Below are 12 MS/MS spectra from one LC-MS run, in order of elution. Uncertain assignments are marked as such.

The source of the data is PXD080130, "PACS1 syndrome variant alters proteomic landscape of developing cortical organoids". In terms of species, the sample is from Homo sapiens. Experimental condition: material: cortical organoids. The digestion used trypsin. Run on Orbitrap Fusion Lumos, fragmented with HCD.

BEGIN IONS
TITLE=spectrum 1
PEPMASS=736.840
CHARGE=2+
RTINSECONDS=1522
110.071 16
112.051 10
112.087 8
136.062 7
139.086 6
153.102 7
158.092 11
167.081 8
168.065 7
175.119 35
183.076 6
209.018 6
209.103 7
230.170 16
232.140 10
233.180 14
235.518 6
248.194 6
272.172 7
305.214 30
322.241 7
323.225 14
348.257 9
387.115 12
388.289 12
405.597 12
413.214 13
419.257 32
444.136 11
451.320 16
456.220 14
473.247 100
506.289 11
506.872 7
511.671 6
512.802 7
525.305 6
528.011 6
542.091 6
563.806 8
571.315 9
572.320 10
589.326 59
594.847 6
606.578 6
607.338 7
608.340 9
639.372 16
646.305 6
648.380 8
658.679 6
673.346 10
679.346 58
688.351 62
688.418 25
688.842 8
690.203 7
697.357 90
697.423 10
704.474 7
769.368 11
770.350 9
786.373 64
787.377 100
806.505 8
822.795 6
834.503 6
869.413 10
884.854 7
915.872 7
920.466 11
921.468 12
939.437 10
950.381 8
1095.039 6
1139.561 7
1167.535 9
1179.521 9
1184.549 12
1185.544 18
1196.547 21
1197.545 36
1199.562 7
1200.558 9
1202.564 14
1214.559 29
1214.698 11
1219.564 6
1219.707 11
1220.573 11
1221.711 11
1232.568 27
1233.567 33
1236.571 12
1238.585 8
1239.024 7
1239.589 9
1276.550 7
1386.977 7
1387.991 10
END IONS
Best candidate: (tmtpro)-NST(ph)PSEPGSGR
Assignment confidence: 0.98
Molecular formula: C50[13C]7H95N16[15N]2O25P
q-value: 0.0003
Ion assignments: {"473.247": "y5", "786.373": "y8", "589.326": "b3-H3PO4", "175.119": "y1", "419.257": "b1", "305.214": "cleaved tag", "456.220": "y5-NH3", "506.289": "b2", "158.092": "y1-NH3", "869.413": "y9-H3PO4", "232.140": "y2", "112.087": "immonium R-NH3"}

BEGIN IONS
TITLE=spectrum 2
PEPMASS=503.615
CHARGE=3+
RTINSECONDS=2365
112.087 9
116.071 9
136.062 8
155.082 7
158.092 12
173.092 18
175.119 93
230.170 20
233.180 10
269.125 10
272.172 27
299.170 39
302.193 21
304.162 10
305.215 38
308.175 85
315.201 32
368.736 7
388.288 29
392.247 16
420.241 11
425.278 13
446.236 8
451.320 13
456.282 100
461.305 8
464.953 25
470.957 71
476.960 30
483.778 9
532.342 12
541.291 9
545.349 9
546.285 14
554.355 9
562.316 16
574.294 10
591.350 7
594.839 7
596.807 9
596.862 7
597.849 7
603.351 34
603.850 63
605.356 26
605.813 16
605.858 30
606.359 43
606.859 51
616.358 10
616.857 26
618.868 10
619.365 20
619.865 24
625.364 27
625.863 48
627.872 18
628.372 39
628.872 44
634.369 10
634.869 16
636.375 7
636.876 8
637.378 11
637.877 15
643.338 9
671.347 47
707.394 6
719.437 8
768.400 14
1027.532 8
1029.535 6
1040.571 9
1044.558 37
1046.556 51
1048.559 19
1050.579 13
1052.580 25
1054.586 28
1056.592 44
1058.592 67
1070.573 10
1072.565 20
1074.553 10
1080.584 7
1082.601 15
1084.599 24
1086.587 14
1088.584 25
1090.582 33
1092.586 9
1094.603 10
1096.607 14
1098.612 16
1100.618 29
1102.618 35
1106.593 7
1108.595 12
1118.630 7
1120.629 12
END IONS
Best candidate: (tmtpro)-ST(ph)SLK(tmtpro)ER
Assignment confidence: 0.55
Alternatives: (tmtpro)-STS(ph)LK(tmtpro)ER [0.30]
The fragments leave the site open.
Ion assignments under the best match: {"175.119": "y1", "470.957": "prec-H3PO4^3", "305.215": "cleaved tag", "392.247": "b1", "562.316": "b3-H3PO4", "425.278": "y4^2", "158.092": "y1-NH3", "304.162": "y2", "554.355": "b5-H3PO4^2", "112.087": "immonium R-NH3", "719.437": "y3-NH3", "368.736": "y3^2"}

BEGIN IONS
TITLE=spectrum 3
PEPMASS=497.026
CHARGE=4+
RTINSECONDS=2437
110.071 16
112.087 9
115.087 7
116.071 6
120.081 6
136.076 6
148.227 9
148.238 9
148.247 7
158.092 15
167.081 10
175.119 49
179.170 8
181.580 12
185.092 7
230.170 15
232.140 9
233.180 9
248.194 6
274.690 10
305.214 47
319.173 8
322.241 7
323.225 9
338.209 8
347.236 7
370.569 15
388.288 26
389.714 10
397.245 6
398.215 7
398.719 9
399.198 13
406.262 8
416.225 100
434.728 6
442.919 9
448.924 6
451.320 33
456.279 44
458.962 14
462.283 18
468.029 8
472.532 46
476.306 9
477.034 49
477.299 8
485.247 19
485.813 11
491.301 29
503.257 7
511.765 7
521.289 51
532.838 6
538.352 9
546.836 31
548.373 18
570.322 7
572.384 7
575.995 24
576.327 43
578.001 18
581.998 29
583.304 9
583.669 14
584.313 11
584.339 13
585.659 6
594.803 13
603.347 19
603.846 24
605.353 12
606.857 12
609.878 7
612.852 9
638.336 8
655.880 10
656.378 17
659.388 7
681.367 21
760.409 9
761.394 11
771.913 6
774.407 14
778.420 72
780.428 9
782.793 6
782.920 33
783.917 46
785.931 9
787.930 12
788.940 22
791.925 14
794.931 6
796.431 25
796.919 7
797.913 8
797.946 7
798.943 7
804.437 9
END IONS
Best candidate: (tmtpro)-TDK(tmtpro)RPPVS(ph)PSGR
Assignment confidence: 0.99
Molecular formula: C70[13C]14H144N21[15N]4O27P
Ion assignments: {"416.225": "y4", "778.420": "y8-H3PO4", "521.289": "b2", "175.119": "y1", "305.214": "cleaved tag", "472.532": "prec-H3PO4^4", "546.836": "b4-NH3^2", "681.367": "y7-H3PO4", "485.247": "y5-H3PO4", "158.092": "y1-NH3", "370.569": "b4^3", "399.198": "y4-NH3", "584.313": "y6-H3PO4", "389.714": "y8-H3PO4^2", "112.087": "immonium R-NH3", "232.140": "y2", "406.262": "b1", "477.299": "b3^2", "319.173": "y3", "398.215": "y4-H2O"}

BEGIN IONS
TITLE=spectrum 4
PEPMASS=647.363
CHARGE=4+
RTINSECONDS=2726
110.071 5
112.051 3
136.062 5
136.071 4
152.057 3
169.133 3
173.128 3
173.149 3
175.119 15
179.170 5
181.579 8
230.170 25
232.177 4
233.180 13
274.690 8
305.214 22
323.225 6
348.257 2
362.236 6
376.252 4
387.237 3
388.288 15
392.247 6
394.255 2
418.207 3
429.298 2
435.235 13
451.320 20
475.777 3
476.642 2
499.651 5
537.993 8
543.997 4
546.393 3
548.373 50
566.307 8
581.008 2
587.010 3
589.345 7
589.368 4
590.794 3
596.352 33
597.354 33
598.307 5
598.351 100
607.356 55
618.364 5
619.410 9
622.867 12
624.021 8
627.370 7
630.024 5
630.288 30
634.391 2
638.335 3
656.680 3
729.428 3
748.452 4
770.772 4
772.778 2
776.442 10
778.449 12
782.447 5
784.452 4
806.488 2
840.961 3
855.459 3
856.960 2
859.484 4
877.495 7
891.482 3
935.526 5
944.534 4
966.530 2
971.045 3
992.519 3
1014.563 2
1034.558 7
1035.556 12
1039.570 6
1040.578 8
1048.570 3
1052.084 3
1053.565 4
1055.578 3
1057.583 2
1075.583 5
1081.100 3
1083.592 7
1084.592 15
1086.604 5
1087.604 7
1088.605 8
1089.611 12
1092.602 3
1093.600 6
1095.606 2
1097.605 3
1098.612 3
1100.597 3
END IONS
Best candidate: (tmtpro)-SK(tmtpro)GK(tmtpro)NS(ph)DEEAPK(tmtpro)
Assignment confidence: 0.90
Alternatives: (tmtpro)-S(ph)K(tmtpro)GK(tmtpro)NSDEEAPK(tmtpro) [0.05]
The fragments leave the site open.
Molecular formula: C84[13C]28H189N20[15N]8O37P
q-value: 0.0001
Ion assignments under the best match: {"548.373": "y2", "305.214": "cleaved tag", "451.320": "y1", "622.867": "prec-H3PO4^4", "619.410": "y3", "274.690": "y2^2", "877.495": "y5", "392.247": "b1", "935.526": "b9-H3PO4^2", "748.452": "y4", "859.484": "y5-H2O", "656.680": "b9^3", "992.519": "y6", "971.045": "b10-H3PO4^2", "806.488": "b7-H3PO4^2", "476.642": "b5^3"}

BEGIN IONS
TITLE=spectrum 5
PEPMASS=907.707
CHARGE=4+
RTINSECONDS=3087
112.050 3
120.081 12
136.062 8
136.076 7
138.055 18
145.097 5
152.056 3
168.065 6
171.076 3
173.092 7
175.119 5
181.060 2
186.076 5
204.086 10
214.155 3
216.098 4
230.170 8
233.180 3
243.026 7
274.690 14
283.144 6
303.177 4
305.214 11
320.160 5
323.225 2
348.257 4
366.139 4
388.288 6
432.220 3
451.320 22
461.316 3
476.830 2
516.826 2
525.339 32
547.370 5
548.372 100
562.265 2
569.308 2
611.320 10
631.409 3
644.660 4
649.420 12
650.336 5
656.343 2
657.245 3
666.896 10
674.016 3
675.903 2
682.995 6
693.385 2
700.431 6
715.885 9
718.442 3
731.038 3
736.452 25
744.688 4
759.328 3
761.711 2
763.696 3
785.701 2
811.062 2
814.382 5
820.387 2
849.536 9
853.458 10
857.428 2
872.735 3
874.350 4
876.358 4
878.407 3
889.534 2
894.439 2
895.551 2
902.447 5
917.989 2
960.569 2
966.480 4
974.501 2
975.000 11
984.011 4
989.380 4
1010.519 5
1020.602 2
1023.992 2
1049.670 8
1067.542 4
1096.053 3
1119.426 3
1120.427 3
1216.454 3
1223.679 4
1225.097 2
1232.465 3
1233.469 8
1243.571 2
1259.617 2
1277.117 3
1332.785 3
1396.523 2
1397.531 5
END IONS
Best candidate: (tmtpro)-RSK(tmtpro)S(ph)PADSGNDQDANGTSSSQLSTPK(tmtpro)
Assignment confidence: 0.85
Alternatives: (tmtpro)-RS(ph)K(tmtpro)SPADSGNDQDANGTSSSQLSTPK(tmtpro) [0.10]
The fragments leave the site open.
Molecular formula: C127[13C]21H247N38[15N]6O58P
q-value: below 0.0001
Ion assignments under the best match: {"548.372": "y2", "525.339": "b4-H3PO4^2", "736.452": "y4", "451.320": "y1", "274.690": "y2^2", "649.420": "y3", "975.000": "b13-H3PO4^2", "305.214": "cleaved tag", "853.458": "b11-H3PO4^2", "666.896": "b7-H3PO4^2", "715.885": "b7^2", "849.536": "y5", "1049.670": "b4-H3PO4", "682.995": "b13^3", "1010.519": "b14-H3PO4^2", "902.447": "b11^2", "216.098": "SQ internal", "744.688": "b15^3", "966.480": "b12^2", "644.660": "b12^3", "1067.542": "b15-H3PO4^2", "631.409": "y3-H2O", "1277.117": "b20-H3PO4^2", "1332.785": "b7-H3PO4", "461.316": "b1", "763.696": "b16^3", "718.442": "y4-H2O", "1096.053": "b16-H3PO4^2", "1023.992": "b13^2", "960.569": "y6-NH3"}

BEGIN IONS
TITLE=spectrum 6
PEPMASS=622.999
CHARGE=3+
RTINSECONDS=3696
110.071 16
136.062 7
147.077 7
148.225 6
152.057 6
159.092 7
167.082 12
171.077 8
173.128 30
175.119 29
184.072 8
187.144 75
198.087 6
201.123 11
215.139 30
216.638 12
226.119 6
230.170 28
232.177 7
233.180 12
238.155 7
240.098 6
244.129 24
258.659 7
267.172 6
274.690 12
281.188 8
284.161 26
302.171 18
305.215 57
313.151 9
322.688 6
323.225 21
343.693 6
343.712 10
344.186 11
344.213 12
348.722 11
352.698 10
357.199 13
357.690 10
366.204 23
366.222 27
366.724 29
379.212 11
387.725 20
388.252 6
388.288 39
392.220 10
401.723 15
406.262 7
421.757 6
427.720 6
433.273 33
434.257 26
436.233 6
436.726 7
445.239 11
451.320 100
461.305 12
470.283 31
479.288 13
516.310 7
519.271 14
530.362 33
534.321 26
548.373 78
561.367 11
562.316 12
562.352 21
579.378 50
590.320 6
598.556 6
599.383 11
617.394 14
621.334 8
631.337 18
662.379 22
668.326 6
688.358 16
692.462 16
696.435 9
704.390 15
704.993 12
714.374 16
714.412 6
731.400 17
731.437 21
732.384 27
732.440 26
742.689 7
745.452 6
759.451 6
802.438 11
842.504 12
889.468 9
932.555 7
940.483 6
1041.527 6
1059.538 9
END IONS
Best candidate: (tmtpro)-QTQS(ph)ASSTLQK(tmtpro)
Assignment confidence: 0.85
Alternatives: (tmtpro)-QTQSAS(ph)STLQK(tmtpro) [0.05]
The fragments leave the site open.
Molecular formula: C63[13C]14H134N17[15N]4O29P
Ion assignments under the best match: {"451.320": "y1", "305.215": "cleaved tag", "579.378": "y2", "433.273": "b1", "534.321": "b2", "662.379": "b3", "562.352": "y2-NH3", "731.400": "b4-H3PO4", "692.462": "y3", "802.438": "b5-H3PO4", "561.367": "y2-H2O", "889.468": "b6-H3PO4", "516.310": "b2-H2O", "388.252": "y4-H2O^2"}

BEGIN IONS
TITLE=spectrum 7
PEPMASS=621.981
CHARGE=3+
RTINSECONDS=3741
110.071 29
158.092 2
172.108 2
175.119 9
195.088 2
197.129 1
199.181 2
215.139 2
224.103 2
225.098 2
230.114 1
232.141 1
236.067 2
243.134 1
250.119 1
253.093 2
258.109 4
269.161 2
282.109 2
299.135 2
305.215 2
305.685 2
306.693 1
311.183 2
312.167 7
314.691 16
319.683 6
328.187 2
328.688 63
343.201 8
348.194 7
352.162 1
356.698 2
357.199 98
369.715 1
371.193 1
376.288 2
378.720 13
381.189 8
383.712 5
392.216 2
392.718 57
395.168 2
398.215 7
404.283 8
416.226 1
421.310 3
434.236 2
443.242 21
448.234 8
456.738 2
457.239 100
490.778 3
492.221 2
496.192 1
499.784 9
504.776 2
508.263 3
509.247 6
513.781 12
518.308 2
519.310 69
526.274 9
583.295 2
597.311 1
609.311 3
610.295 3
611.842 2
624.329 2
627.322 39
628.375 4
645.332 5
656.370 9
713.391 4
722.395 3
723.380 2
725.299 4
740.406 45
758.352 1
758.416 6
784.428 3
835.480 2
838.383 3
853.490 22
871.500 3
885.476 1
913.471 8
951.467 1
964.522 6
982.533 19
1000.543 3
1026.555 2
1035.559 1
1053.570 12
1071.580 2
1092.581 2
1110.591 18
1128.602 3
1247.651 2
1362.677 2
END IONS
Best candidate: (tmtpro)-VDHGAEIITQS(ph)PGR
Assignment confidence: 0.90
Alternatives: (tmtpro)-VDHGAEIIT(ph)QSPGR [0.10]
The fragments leave the site open.
Molecular formula: C70[13C]7H128N21[15N]2O28P
Ion assignments under the best match: {"457.239": "b6^2", "357.199": "b4^2", "519.310": "b2", "328.688": "b3^2", "392.718": "b5^2", "740.406": "y7-H3PO4", "627.322": "y6-H3PO4", "110.071": "immonium H", "853.490": "y8-H3PO4", "982.533": "y9-H3PO4", "1110.591": "y11-H3PO4", "1053.570": "y10-H3PO4", "513.781": "b7^2", "656.370": "b3", "526.274": "y5-H3PO4", "175.119": "y1", "448.234": "b6-H2O^2", "913.471": "b6", "404.283": "b1", "312.167": "y3-NH3", "348.194": "b4-H2O^2", "398.215": "y4-H3PO4", "319.683": "b3-H2O^2", "383.712": "b5-H2O^2", "725.299": "y6", "258.109": "GAE internal", "713.391": "b4", "628.375": "a3", "784.428": "b5", "838.383": "y7", "215.139": "IT internal", "376.288": "a1", "195.088": "HG internal", "1026.555": "b7", "395.168": "HGAE internal", "624.329": "y12-H3PO4^2", "225.098": "DH-CO internal", "158.092": "y1-NH3", "253.093": "DH internal", "305.215": "cleaved tag", "504.776": "b7-H2O^2", "311.183": "y3-H2O", "1247.651": "y12-H3PO4", "611.842": "b9-H2O^2", "1362.677": "y13-H3PO4", "197.129": "IT-H2O internal", "885.476": "a6", "371.193": "GAEI internal", "232.141": "y2", "951.467": "y8", "496.192": "y4", "230.114": "TQ internal", "243.134": "EI internal"}

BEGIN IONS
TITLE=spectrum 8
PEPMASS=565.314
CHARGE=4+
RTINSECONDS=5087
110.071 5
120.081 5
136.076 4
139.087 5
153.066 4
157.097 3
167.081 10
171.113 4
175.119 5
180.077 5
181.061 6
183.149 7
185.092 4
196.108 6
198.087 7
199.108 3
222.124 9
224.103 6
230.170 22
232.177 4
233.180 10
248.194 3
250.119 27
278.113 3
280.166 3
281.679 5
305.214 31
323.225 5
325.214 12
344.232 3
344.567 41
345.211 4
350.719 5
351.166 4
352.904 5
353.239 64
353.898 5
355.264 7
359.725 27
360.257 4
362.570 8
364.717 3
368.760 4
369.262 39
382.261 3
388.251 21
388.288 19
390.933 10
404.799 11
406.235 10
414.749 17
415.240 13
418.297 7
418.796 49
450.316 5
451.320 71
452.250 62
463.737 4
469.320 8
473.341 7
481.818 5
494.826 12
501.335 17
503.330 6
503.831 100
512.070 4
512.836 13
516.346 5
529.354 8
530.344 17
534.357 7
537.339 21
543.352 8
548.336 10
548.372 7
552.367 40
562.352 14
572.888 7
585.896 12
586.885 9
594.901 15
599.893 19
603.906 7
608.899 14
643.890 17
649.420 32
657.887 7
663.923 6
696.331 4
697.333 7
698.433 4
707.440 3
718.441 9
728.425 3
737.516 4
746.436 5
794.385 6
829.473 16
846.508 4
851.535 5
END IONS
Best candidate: (tmtpro)-K(tmtpro)VTS(ph)PLQS(ph)PTK(tmtpro)
Assignment confidence: 0.98
Molecular formula: C76[13C]21H169N17[15N]6O32P2
Ion assignments: {"503.831": "b4-H3PO4^2", "451.320": "y1", "418.796": "b2^2", "552.367": "y2", "369.262": "b1^2", "649.420": "y3", "305.214": "cleaved tag", "359.725": "y4-H3PO4^2", "608.899": "b6-H3PO4^2", "325.214": "y3^2", "718.441": "y4-H3PO4", "469.320": "b3^2", "534.357": "y2-H2O", "657.887": "b6^2", "737.516": "b1", "846.508": "y5-H3PO4", "463.737": "y5-H2O^2"}

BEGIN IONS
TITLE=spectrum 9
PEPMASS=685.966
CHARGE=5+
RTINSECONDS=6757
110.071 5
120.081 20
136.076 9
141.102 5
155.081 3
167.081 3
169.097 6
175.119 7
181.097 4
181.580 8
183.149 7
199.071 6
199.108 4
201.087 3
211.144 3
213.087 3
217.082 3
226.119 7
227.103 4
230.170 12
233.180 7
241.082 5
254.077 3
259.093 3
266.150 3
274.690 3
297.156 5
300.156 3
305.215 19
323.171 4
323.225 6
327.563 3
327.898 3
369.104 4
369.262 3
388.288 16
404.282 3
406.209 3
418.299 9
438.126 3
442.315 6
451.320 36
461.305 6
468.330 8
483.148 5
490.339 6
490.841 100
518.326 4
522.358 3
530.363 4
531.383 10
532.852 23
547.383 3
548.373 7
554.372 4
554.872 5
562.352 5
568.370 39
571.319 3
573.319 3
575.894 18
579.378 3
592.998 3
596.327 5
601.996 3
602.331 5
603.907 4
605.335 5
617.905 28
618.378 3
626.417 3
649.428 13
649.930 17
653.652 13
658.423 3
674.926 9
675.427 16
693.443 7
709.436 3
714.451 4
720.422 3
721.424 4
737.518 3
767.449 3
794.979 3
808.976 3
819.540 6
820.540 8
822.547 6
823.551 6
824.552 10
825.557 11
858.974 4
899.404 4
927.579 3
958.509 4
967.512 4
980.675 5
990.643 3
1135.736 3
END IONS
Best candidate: (tmtpro)-K(tmtpro)VVEAVNS(ph)DS(ph)DSEFGIPK(tmtpro)K(tmtpro)
Assignment confidence: 0.40
Alternatives: (tmtpro)-K(tmtpro)VVEAVNS(ph)DSDS(ph)EFGIPK(tmtpro)K(tmtpro) [0.40]; (tmtpro)-K(tmtpro)VVEAVNSDS(ph)DS(ph)EFGIPK(tmtpro)K(tmtpro) [0.15]
The fragments leave the site open.
Ion assignments under the best match: {"490.841": "y3^2", "568.370": "b5^2", "451.320": "y1", "617.905": "b6^2", "532.852": "b4^2", "120.081": "immonium F", "305.215": "cleaved tag", "575.894": "y5^2", "649.930": "y6^2 isotope", "649.428": "y6^2", "674.926": "b7^2", "468.330": "b3^2", "183.149": "IP-CO internal", "442.315": "y2^2", "199.071": "SE-H2O internal", "980.675": "y3", "530.363": "PK(tmtpro) internal", "327.898": "y3^3 isotope", "369.262": "b1^2", "547.383": "y4^2", "211.144": "IP internal", "217.082": "SE internal", "327.563": "y3^3", "709.436": "b8-H3PO4^2", "300.156": "VEA internal", "737.518": "b1", "201.087": "EA internal", "1135.736": "b5"}

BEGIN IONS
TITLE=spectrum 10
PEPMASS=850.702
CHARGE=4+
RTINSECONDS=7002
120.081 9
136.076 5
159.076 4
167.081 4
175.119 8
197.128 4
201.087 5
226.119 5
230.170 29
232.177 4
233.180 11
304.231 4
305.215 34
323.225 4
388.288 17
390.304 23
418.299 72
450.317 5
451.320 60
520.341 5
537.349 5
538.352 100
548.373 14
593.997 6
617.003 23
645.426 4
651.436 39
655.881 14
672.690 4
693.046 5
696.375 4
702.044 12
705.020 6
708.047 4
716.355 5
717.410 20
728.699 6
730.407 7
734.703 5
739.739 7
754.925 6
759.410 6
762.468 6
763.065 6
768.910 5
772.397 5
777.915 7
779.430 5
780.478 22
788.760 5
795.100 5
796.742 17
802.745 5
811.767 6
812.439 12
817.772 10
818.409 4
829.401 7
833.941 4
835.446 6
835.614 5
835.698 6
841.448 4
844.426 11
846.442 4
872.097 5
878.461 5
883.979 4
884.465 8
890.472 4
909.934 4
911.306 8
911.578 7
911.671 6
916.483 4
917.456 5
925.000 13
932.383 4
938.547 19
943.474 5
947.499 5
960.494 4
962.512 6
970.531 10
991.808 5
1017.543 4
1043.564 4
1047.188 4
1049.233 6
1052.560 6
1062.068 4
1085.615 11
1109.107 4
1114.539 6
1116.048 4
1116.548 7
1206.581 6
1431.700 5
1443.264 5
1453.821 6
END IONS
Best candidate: (tmtpro)-LPSDTEK(tmtpro)EDRS(ph)PSAIFSAELSK(tmtpro)
Assignment confidence: 0.98
Molecular formula: C127[13C]21H243N30[15N]6O51P
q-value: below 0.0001
Ion assignments: {"538.352": "y2", "418.299": "b1", "451.320": "y1", "651.436": "y3", "305.215": "cleaved tag", "390.304": "a1", "780.478": "y4", "717.410": "b4", "938.547": "y6", "925.000": "b11-H3PO4^2", "812.439": "b9^2", "1085.615": "y7", "120.081": "immonium F", "1052.560": "b14-H3PO4^2", "962.512": "PSDTEK(tmtpro) internal", "1453.821": "y11", "593.997": "b10^3", "754.925": "b8^2", "762.468": "y4-H2O", "947.499": "b6", "772.397": "b15^3", "201.087": "AE internal", "734.703": "b14^3", "520.341": "y2-H2O", "159.076": "SA internal", "846.442": "prec-NH3^4", "1109.107": "b15-H3PO4^2"}

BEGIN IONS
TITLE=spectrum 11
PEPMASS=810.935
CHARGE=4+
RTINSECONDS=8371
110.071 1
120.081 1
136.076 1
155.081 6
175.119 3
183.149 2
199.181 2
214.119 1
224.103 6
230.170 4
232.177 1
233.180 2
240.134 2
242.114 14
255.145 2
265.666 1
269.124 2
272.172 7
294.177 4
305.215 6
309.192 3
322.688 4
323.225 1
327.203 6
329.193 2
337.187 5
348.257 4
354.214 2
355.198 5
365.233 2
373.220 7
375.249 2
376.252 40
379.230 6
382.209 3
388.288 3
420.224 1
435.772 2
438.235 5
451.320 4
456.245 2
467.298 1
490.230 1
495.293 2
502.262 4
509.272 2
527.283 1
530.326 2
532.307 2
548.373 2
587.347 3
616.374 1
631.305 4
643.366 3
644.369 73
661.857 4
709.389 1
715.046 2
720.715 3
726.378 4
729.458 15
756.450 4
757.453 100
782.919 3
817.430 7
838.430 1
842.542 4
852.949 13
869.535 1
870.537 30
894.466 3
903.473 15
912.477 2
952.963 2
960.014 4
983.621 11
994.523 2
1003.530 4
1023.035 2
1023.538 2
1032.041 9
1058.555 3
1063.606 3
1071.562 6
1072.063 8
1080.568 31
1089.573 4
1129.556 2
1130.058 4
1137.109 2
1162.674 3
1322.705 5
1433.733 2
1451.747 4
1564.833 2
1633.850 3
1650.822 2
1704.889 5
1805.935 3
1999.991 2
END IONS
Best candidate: (tmtpro)-APGGGLILPGSLTAS(ph)LEC(cam)VK(tmtpro)EETPR
Assignment confidence: 0.99
Molecular formula: C126[13C]14H237N32[15N]4O46PS
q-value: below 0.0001
Ion assignments: {"757.453": "b6", "644.369": "b5", "376.252": "b1", "1080.568": "y17-H3PO4^2", "870.537": "b7", "903.473": "y13-H3PO4^2", "729.458": "a6", "242.114": "PGS internal", "852.949": "y12-H3PO4^2", "983.621": "b8", "1032.041": "y16-H3PO4^2", "272.172": "y2", "373.220": "y3", "817.430": "y11-H3PO4^2", "224.103": "PGS-H2O internal", "155.081": "PG internal", "305.215": "cleaved tag", "355.198": "LPGS internal", "1322.705": "y8", "1704.889": "y12-H3PO4", "1003.530": "y15-H3PO4^2", "726.378": "y9^2", "502.262": "y4", "348.257": "a1", "842.542": "a7", "1451.747": "y9", "960.014": "y14-H3PO4^2", "1130.058": "y17^2 isotope", "661.857": "y8^2", "631.305": "y5", "782.919": "y10^2", "1633.850": "y11-H3PO4", "1063.606": "y6", "587.347": "b4", "1805.935": "y13-H3PO4", "382.209": "PGGGL internal", "175.119": "y1", "1162.674": "y7", "456.245": "PGSLT internal", "1129.556": "y17^2", "269.124": "PGGG internal", "255.145": "y2-NH3", "495.293": "PGGGLI internal", "1564.833": "y10", "530.326": "b3", "532.307": "y6^2", "1433.733": "y9-H2O", "1137.109": "y18-H3PO4^2", "527.283": "PGSLTA internal", "616.374": "a5"}

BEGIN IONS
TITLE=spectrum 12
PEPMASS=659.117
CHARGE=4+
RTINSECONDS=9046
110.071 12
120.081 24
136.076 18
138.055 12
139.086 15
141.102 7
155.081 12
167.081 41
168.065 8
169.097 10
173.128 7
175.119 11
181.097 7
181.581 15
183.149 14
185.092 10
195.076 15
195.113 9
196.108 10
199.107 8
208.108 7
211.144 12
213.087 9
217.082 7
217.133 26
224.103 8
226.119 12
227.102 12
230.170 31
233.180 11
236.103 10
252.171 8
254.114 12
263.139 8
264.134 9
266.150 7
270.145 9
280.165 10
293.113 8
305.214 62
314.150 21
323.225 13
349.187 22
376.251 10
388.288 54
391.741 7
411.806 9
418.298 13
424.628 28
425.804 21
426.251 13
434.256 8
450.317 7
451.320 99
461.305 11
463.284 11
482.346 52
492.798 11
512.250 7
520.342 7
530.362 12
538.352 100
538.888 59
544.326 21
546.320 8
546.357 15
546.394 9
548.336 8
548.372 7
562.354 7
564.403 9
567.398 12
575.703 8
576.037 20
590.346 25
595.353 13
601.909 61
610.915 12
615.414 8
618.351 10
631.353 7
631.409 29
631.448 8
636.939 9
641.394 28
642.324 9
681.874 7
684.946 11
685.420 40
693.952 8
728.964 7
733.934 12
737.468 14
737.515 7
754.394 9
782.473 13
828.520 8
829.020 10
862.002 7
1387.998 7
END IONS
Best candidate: (tmtpro)-K(tmtpro)LLLGS(ph)PSSLS(ph)PFSK(tmtpro)
Assignment confidence: 0.95
Molecular formula: C96[13C]21H198N20[15N]6O36P2
Ion assignments: {"538.352": "y2", "451.320": "y1", "305.214": "cleaved tag", "601.909": "b6-H3PO4^2", "538.888": "b4^2", "482.346": "b3^2", "685.420": "y3", "120.081": "immonium F", "425.804": "b2^2", "737.468": "b9-H3PO4^2", "426.251": "y5-H3PO4^2", "782.473": "y4", "567.398": "b5^2", "733.934": "b8-H2O^2", "618.351": "y9-H3PO4^2", "693.952": "b8-H3PO4^2", "737.515": "b1", "520.342": "y2-H2O", "391.741": "y4^2"}